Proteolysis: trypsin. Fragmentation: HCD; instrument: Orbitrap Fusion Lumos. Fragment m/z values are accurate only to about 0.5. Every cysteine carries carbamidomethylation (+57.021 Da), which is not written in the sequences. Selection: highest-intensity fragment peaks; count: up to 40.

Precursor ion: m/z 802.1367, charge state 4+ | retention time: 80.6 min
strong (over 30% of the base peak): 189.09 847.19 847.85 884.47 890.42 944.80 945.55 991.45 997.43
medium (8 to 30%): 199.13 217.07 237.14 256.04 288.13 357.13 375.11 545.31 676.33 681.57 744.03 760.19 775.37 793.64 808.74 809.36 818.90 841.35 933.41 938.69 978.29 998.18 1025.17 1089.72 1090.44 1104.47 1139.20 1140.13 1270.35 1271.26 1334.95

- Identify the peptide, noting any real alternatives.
  DTGTYEDFVEGLRVFDKEGNGTVMGAELR
Certainty: almost certain, 99%

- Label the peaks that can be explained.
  {"288.13": "y2", "545.31": "y5", "676.33": "y6", "775.37": "y7", "933.41": "y9", "1104.47": "y11", "681.57": "y13(2+)", "1025.17": "y19(2+)", "1089.72": "y20(2+)", "1139.20": "y21(2+)", "808.74": "y22(3+)", "1270.35": "y23(2+)", "847.19": "y23(3+)", "1334.95": "y24(2+)", "890.42": "y24(3+)", "944.80": "y25(3+)", "997.43": "y27(3+)", "217.07": "b2", "375.11": "b4", "199.13": "b2-H2O", "256.04": "b3-H2O", "357.13": "b4-H2O", "189.09": "a2"}